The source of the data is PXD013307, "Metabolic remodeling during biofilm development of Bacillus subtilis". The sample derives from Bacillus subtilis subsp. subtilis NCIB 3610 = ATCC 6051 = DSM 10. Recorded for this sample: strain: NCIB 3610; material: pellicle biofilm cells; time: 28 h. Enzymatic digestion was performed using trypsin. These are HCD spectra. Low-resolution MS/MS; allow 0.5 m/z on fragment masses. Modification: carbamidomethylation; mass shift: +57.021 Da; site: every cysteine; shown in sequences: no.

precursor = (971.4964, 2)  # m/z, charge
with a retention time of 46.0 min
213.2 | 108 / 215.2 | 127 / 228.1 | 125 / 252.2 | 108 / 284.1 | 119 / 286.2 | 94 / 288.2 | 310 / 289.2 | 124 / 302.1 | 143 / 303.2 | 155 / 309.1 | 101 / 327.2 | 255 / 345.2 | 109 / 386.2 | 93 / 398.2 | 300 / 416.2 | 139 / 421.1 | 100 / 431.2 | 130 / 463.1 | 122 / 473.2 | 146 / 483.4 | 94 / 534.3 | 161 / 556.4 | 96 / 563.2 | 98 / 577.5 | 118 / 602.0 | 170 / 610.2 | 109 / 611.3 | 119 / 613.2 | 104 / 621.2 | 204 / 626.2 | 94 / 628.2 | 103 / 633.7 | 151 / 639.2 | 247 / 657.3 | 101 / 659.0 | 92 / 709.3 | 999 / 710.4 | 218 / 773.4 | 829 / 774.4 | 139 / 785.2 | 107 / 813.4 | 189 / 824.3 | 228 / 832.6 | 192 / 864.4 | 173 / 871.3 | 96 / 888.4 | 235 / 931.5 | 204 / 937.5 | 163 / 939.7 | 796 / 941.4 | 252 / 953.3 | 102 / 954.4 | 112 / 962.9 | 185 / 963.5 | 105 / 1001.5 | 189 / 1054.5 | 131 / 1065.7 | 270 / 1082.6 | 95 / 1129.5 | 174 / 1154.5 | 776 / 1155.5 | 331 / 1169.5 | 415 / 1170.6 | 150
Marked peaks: 215.2 is b2; 284.1 is b3-H2O; 302.1 is b3; 303.2 is y2; 421.1 is a4; 431.2 is b4-H2O; 534.3 is a5; 563.2 is y4; 773.4 is y6; 774.4 is y6 isotope; 813.4 is b7; 864.4 is y14++; 888.4 is y7; 941.4 is b8; 1001.5 is y8; 1054.5 is b9; 1129.5 is y9; 1169.5 is b10; 1170.6 is b10 isotope
Hits:
#1 VDSFLNHQIDPLLM[+15.9949]QR: 0.99
Modifications: oxidation on M14
Elemental formula: C85H136N24O26S
Share of listed intensity explained: 30%
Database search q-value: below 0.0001
Source protein: Xanthine phosphoribosyltransferase (xpt, P42085)
Order not fixed by the main ion series: V1-D2, F4-H7, P11-L12, L13-M14, Q15-R16